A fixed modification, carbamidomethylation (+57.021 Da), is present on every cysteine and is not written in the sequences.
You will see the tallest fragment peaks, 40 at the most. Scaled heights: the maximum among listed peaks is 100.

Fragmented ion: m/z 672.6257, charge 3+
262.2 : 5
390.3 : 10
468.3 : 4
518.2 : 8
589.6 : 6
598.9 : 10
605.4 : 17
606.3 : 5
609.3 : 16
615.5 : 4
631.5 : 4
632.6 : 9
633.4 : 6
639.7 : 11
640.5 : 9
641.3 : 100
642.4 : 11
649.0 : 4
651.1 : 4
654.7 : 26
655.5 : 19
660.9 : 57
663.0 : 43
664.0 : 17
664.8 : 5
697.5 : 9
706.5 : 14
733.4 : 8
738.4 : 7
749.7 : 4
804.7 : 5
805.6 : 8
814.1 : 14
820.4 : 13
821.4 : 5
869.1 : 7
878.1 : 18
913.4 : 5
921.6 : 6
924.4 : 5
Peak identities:
- 262.2: y2
- 390.3: y4
- 598.9: b12 2+
- 605.4: y6
- 606.3: y6 iso1
- 639.7: y13 2+
- 697.5: b14-H2O 2+
- 706.5: b14 2+
- 733.4: y7
- 738.4: b7
- 814.1: b16 2+
- 820.4: y8
- 821.4: y8 iso1
- 878.1: b18 2+
- 921.6: b19 2+
- 924.4: b9
Likeliest peptide: EHGAEDVGEGSQSQSQGASR
Assignment confidence: 99%
Modified residues: none
Chemical formula: C77H122N28O36
Calculated monoisotopic mass: 2014.8577 Da
Precursor mass error: -1.2 ppm
Intensity explained: 29%
Cleavages seen: 8 of 19
Protein: NSFL1 cofactor p47 (A0A8W8NSN4)
Location: 139-158
Organism: Magallana gigas
Neutral mass: 2014.855 Da
Residues the ladder does not order: E1-V7, G8-E9, G10-Q12, S15-Q16, G17-A18

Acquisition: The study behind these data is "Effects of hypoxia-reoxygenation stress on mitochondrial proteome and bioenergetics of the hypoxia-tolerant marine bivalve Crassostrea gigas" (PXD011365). The biological source of the sample is Magallana gigas. Sample details: material: gill mitochondria; extract: phosphoprotein-enriched mitochondrial proteins. Proteins were digested with trypsin. These are CID spectra. Fragment m/z values are accurate only to about 0.5.